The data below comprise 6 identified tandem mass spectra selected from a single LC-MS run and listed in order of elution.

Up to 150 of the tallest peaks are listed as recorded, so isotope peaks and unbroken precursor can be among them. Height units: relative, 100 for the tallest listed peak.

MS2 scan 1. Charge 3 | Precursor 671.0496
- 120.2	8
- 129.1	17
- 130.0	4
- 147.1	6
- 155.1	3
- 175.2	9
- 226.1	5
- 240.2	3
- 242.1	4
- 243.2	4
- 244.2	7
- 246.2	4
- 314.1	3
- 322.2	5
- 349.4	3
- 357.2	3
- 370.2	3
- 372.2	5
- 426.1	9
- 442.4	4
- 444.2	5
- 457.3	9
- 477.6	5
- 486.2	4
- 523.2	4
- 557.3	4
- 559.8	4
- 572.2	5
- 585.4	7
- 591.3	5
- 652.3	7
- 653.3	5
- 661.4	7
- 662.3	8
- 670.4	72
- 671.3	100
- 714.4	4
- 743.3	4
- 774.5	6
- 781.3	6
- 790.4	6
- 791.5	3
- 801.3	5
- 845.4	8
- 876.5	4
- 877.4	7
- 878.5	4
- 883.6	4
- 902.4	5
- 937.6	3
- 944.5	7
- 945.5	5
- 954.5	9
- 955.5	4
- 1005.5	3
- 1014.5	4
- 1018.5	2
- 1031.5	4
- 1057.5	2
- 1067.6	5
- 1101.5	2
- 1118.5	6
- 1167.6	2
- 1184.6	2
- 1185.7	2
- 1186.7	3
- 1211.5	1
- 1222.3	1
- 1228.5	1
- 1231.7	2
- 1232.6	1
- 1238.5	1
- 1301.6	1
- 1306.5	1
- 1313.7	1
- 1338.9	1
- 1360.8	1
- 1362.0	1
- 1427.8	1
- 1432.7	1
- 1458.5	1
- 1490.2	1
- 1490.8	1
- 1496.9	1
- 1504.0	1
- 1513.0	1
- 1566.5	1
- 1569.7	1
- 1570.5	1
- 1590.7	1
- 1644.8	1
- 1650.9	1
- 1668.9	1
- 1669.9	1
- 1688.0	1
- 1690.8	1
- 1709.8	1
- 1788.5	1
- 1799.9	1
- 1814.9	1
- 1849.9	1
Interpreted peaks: y1-H2O (129.1); b9 (954.5); y4 or b4 (457.3); y7 (845.4); y8 (944.5); y1 (147.1); y8 isotope (945.5); b9^2+ (477.6); b10 (1067.6); y16-H2O^2+ (876.5); b9 isotope (955.5); b8^2+ (442.4); b2 (242.1); y2 (246.2); b8 (883.6); b3 (370.2); y9 (1057.5); y11 (1185.7); y12 (1313.7)
Proposed peptide: KLQSQLQGAIVMEKPNVK (near certain)

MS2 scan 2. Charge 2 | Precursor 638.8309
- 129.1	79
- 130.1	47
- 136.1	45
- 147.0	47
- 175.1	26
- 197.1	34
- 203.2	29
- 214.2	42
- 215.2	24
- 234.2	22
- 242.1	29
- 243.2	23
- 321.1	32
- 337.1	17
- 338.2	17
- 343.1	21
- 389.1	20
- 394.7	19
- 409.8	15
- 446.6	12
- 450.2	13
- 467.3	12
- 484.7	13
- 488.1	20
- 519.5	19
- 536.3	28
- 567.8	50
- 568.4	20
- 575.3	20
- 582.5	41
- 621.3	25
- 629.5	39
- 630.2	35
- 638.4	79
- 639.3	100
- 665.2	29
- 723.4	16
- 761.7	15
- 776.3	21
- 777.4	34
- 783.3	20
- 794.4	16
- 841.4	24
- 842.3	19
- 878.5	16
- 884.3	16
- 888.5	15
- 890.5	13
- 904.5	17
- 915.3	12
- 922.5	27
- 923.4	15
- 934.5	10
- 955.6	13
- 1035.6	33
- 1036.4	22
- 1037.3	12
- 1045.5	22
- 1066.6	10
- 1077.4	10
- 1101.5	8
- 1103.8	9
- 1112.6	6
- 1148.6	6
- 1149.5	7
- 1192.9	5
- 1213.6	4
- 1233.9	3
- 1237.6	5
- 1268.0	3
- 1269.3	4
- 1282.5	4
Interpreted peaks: y1-H2O (129.1); y1 (147.0); a2 (214.2); precursor-H2O^2+ (629.5); y8 (1035.6); b2 (242.1); y5 (665.2); y4 (536.3); y7 (922.5); y8 isotope (1036.4); y6-NH3 (776.3); y3 (389.1); b3-NH3 (338.2); b3-H2O (337.1); b6-H2O (723.4); y7 isotope (923.4); b7 (888.5); b4-NH3 (467.3); y9 (1148.6); b9-H2O (1112.6)
Proposed peptide: QLLEQEFNQK (near certain)

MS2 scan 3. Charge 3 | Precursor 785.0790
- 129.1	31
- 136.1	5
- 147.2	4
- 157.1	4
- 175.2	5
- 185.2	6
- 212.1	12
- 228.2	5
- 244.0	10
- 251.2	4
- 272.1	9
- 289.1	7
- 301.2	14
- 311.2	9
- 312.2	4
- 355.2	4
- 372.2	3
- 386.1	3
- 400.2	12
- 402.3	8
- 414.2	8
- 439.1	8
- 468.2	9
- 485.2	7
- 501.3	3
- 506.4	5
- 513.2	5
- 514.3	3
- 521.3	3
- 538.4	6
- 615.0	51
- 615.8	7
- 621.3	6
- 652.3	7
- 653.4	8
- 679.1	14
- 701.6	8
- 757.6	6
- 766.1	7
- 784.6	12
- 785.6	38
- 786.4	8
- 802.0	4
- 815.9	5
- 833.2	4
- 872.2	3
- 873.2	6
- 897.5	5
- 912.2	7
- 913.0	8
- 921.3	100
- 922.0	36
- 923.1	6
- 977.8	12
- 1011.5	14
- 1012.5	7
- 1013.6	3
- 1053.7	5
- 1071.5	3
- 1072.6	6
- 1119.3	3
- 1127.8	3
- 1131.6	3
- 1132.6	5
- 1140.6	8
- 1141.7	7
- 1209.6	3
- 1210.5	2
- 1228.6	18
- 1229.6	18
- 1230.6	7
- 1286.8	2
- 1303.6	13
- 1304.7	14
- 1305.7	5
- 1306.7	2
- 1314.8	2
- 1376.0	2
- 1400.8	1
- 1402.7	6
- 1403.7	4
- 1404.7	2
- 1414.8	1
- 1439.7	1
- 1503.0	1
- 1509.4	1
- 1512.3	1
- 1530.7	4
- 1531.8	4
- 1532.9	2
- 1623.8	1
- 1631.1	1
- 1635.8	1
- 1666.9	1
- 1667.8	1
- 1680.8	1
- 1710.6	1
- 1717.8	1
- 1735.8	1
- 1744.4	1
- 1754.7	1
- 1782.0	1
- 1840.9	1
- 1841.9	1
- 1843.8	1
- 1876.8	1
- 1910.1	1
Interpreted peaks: y17^2+ (921.3); a2 (129.1); y10 (1011.5); y12 (1303.6); y18^2+ (977.8); b4 (400.2); a3 (244.0); y13^3+ (468.2); b3 (272.1); y13^2+ (701.6); y11 (1140.6); y3 (402.3); y10 isotope (1012.5); y14^2+ (766.1); y11 isotope (1141.7); a5 (485.2); y13 (1402.7); immonium Y (136.1); y8 (897.5); y10^2+ (506.4); b5 (513.2); y1 (175.2); y15^2+ (815.9); y14 (1530.7); y4^2+ (251.2); y13 isotope (1403.7); y14 isotope (1531.8); y4 (501.3); y21^2+ (1127.8); y17 (1840.9); y17 isotope (1841.9)
Proposed peptide: VGDQLPNVQVYEGGPGNKVNIR (near certain)

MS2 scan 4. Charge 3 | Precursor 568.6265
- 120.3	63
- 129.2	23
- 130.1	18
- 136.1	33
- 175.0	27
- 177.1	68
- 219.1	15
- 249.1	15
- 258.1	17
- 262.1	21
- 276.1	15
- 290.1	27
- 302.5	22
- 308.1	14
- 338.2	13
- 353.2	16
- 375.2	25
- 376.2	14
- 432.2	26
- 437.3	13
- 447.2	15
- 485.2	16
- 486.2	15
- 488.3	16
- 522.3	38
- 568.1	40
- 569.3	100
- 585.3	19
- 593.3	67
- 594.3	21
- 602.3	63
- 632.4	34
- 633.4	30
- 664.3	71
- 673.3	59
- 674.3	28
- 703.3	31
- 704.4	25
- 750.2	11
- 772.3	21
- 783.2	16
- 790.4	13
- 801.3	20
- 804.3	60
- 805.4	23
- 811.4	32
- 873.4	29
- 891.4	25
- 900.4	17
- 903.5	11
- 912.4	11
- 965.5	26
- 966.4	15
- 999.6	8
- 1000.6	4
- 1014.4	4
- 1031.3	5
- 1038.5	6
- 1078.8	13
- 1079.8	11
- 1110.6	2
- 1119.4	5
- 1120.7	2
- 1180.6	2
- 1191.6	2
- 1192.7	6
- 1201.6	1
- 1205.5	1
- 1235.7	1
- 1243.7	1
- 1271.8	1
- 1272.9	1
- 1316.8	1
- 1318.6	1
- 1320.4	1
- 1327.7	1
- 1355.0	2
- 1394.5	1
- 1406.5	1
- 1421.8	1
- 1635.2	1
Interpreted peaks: y6 (602.3); y8 (804.3); y7 (673.3); y7 isotope (674.3); y4 (432.2); y3 (375.2); y8 isotope (805.4); b9 (801.3); b7 (585.3); y2-H2O (258.1); b10 (900.4); b9-H2O (783.2); y2 (276.1); y9 (903.5); y11 (1119.4); b11 (1031.3)
Proposed peptide: SGAAQGLSEVMAGLGVEK (very likely)

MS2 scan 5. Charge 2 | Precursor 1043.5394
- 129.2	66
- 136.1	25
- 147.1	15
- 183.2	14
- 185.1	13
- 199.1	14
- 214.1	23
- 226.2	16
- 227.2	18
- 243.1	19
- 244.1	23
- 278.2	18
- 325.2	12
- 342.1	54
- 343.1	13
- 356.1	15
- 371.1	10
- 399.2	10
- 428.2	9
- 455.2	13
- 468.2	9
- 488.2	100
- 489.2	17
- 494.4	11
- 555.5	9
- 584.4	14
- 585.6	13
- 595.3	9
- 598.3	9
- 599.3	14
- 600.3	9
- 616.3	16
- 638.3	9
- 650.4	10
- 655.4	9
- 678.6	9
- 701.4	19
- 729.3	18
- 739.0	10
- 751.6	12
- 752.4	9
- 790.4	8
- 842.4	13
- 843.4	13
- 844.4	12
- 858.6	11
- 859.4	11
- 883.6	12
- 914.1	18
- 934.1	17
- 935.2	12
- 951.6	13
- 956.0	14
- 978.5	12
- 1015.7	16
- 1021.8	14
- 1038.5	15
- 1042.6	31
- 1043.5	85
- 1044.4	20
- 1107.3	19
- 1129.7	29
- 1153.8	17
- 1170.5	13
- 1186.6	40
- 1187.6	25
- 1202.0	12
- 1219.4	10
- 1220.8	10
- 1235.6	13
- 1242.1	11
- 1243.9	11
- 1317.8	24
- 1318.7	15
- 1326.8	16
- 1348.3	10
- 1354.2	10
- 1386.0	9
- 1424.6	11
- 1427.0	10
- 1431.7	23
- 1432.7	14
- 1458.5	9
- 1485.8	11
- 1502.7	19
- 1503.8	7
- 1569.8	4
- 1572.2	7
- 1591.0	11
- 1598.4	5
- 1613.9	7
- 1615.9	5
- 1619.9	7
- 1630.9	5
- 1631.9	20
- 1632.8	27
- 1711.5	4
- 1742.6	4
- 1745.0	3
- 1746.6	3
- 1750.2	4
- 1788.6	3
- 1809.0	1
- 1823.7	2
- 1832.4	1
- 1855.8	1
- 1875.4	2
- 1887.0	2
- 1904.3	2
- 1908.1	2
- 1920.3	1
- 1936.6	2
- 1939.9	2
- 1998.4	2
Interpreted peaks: y4 (488.2); y1-H2O (129.2); b3 (342.1); y11 (1186.6); y10 (1129.7); y11 isotope (1187.6); y12 (1317.8); y13 (1431.7); b2 (214.1); y15 (1631.9); y14 (1502.7); y6 (729.3); y2 (278.2); y4 isotope (489.2); y5 (616.3); y1 (147.1); y12 isotope (1318.7); y5-NH3 (599.3); y13 isotope (1432.7); b5 (584.4); y7 (842.4); b4 (455.2); b3-NH3 (325.2); b6 (655.4); y5-H2O (598.3); b6-NH3 (638.3); y15-H2O (1613.9); y14 isotope (1503.8); y16 (1745.0); b18 (1939.9); b17 (1809.0)
Proposed peptide: VNQIEANMGGTEILQPLMK (near certain)

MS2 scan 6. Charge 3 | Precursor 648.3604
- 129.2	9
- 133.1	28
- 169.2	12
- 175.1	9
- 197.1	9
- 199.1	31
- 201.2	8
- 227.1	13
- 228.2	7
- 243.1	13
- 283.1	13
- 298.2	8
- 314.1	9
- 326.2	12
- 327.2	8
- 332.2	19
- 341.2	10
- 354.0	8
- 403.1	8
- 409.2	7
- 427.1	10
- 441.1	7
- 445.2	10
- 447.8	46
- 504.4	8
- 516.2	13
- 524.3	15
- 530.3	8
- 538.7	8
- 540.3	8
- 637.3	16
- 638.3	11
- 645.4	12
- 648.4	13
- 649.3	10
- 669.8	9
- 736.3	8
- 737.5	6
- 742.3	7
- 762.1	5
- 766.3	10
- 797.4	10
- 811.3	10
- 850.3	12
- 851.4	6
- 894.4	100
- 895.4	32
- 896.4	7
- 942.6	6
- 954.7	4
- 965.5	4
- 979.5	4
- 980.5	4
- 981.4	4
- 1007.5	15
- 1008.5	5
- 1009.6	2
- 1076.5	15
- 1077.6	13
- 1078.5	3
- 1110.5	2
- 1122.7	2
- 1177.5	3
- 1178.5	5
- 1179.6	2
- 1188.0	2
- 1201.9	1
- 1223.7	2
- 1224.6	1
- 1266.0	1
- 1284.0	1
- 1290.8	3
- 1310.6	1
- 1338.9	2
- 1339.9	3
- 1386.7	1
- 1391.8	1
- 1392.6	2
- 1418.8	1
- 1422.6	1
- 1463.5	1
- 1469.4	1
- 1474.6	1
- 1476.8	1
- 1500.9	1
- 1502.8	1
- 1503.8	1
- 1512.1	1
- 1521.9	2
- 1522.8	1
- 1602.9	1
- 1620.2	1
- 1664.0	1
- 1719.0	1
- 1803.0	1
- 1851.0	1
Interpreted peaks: a2 (199.1); y4 (637.3); y3 (524.3); y8 (1076.5); b2 (227.1); y6 (850.3); b7 (766.3); y1 (175.1); y5 (736.3); y6 isotope (851.4); y7 (979.5); y10 (1290.8); y9 (1177.5); y11 (1391.8)
Proposed peptide: LIPVETLTPENVLYWR (near certain)

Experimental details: Sampled organism(s): Xenopus laevis. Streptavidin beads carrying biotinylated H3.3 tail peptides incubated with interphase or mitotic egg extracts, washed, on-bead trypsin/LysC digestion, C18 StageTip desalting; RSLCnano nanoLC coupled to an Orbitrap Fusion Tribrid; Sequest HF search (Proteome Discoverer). Sample details: material: egg extract; extract: biotinylated H3.3 N-terminal tail peptide pull-down, streptavidin beads. The protease used was trypsin. Fragmentation = HCD. The fragment scans are low resolution (about ±0.5 m/z).